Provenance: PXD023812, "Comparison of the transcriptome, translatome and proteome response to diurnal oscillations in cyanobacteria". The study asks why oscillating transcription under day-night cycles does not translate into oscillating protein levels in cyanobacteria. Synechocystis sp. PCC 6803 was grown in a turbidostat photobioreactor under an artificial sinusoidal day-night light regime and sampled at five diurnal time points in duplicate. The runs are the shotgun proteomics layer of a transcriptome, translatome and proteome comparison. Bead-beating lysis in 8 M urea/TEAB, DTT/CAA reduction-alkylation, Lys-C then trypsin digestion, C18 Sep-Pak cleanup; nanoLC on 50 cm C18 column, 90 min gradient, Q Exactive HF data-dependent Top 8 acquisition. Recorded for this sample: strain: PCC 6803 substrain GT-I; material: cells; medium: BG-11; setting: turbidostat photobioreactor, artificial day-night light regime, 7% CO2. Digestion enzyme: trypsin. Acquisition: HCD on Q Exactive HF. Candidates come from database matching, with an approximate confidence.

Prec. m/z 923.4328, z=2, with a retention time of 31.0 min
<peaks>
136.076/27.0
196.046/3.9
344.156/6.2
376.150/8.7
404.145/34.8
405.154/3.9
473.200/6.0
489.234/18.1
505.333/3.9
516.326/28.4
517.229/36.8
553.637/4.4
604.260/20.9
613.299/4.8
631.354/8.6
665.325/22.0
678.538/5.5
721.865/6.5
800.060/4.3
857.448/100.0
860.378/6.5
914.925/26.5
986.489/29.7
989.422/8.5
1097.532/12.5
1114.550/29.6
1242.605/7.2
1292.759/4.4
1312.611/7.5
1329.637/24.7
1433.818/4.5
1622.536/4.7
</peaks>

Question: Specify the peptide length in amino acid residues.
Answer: 15 residues in total.

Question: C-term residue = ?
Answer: Lysine, symbol K.

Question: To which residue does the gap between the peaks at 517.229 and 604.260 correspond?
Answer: gap=87.031; residue=serine (S); residue mass=87.032

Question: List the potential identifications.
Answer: (pyro)-QEYLSQQEPEDNRVK
Assignment confidence: 99%

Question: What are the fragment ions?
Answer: 857.448 y7, 517.229 b4, 404.145 b3, 986.489 y8, 1114.550 y9, 516.326 y4, 136.076 immonium Y, 914.925 p-NH3²⁺, 1329.637 y11, 665.325 y11²⁺, 604.260 b5, 489.234 a4, 1097.532 y9-NH3, 376.150 a3, 631.354 y5, 989.422 b8, 1312.611 y11-NH3, 1242.605 y10, 860.378 b7, 721.865 y12²⁺, 344.156 internal-SQQ, 473.200 internal-SQQE, 613.299 y10-NH3²⁺